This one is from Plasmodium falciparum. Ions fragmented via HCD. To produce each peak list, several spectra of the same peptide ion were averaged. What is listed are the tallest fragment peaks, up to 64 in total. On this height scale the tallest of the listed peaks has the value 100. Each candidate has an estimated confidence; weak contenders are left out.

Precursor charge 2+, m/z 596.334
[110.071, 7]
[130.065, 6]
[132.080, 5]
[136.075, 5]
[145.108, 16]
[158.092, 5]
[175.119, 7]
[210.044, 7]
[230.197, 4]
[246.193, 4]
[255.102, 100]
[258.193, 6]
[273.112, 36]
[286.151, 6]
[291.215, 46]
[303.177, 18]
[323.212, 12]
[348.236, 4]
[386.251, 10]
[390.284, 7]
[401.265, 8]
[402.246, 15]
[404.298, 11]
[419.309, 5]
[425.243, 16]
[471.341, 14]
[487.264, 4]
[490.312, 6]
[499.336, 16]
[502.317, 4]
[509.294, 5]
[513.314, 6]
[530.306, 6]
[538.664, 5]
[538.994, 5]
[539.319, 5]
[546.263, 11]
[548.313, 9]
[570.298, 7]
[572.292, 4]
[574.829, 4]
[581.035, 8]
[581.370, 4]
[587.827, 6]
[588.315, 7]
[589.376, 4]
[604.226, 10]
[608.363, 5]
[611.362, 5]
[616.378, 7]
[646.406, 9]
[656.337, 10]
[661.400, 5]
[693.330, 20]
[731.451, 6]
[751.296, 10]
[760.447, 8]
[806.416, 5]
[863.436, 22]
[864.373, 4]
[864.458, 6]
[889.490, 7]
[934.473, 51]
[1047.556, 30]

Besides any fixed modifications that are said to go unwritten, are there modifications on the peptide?
Yes. To report: an iTRAQ 4-plex tag on the N-terminus.

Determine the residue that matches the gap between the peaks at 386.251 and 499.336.
It works out to 113.085, which fits leucine or isoleucine (L/I) (residue mass 113.084).

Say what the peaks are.
175.119 -> y_1+ | 303.177 -> y_2+ | 546.263 -> y_4+ | 693.330 -> y_5+ | 806.416 -> y_6+ | 863.436 -> y_7+ | 934.473 -> y_8+ | 258.193 -> b_1+ | 386.251 -> b_3+ | 499.336 -> b_4+ | 646.406 -> b_5+ | 760.447 -> b_6+ | 889.490 -> b_7+ | 158.092 -> y_1-NH3+ | 286.151 -> y_2-NH3+ | 230.197 -> a_1+ | 471.341 -> a_4+ | 145.108 -> intact tag

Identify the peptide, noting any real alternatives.
[+144.1021]-LAGLFNEQR, very strong

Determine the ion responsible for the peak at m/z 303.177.
Ion: y_2+. m/z: 303.177. Corresponds to the last 2 residues (QR), charge 1+.

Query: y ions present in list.
y1, y2, y4, y5, y6, y7 and y8.

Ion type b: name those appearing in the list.
b1, b3, b4, b5, b6 and b7.